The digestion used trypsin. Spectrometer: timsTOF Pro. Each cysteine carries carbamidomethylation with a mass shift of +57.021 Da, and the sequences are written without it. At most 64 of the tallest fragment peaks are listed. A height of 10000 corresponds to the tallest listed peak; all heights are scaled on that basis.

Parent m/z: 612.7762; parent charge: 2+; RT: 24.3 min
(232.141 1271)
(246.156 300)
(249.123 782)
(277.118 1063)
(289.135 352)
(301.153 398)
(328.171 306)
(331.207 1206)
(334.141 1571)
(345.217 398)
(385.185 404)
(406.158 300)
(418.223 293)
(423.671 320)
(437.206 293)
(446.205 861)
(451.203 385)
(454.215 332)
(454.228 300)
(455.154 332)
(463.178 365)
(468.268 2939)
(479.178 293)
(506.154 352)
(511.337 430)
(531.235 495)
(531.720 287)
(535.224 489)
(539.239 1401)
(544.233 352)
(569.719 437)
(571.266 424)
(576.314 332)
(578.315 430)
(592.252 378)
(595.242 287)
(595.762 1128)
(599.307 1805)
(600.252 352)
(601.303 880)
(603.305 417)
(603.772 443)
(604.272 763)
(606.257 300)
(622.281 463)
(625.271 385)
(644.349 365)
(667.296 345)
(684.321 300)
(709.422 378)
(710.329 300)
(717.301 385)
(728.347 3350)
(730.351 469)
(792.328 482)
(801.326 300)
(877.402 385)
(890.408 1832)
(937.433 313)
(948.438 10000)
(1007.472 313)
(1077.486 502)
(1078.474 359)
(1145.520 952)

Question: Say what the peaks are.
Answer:
y2 232.14
a2 249.12
b2 277.12
y3 331.21
b3 334.14
y7-H2O^2 437.21
y7^2 446.21
y4 468.27
EGYE internal 479.18
y9^2 539.24
y5 599.31
prec-H2O^2 603.77
prec-NH3^2 604.27
y6-H2O 710.33
y6 728.35
y8 948.44
y9 1077.49

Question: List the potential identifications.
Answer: FEGYEMHVGR
How sure: 99%
Could also be: none in contention